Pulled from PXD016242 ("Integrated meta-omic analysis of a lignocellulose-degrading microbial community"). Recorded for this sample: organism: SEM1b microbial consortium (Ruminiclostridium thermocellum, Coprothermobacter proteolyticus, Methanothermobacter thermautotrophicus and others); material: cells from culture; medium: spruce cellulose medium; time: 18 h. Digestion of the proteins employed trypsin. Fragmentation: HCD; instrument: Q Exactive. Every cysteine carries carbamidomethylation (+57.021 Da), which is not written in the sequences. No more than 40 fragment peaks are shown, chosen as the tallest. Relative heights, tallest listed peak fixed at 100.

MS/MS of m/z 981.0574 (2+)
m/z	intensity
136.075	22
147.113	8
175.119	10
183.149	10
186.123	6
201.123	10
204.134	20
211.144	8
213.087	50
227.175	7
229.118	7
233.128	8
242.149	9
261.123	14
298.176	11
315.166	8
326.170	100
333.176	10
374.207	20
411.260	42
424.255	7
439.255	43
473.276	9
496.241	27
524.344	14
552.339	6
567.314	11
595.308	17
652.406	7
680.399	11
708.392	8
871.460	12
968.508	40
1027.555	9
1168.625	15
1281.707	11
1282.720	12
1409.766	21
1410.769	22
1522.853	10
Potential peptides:
#1 LPDILGALSLPYIVYEGK, 0.99
Modifications: none
Cleavages seen: 14 of 17
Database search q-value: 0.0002
From protein: DNA polymerase I (polA, B5Y8H3)
Location: 89-106
Measured neutral mass: 1960.100 Da
Order not shown by the fragments: L1-P2, G6-A7, S9-L10
Peaks accounted for: 326.17 b3 | 213.09 int(PD) | 439.26 b4 | 411.26 a4 | 968.51 y8 | 496.24 y4 | 136.08 immonium Y | 1410.77 y13 13C | 1409.77 y13 | 374.21 int(LPY) | 204.13 y2 | 595.31 y5 | 1168.63 y10 | 261.12 int(PY) | 524.34 a5 | 1282.72 y11 13C | 871.46 y7 | 567.31 int(PDILGA) | 1281.71 y11 | 298.18 a3 | 680.40 b7 | 1522.85 y14 | 183.15 a2 | 333.18 y3 | 201.12 int(LS) | 473.28 int(PYIV) | 242.15 int(LGA) | 211.14 b2 | 315.17 y3-H2O | 147.11 y1 | 233.13 int(PY-CO) | 708.39 y6 | 227.18 int(IL) | 652.41 a7 | 229.12 int(DI) | 186.12 y2-H2O | 552.34 b5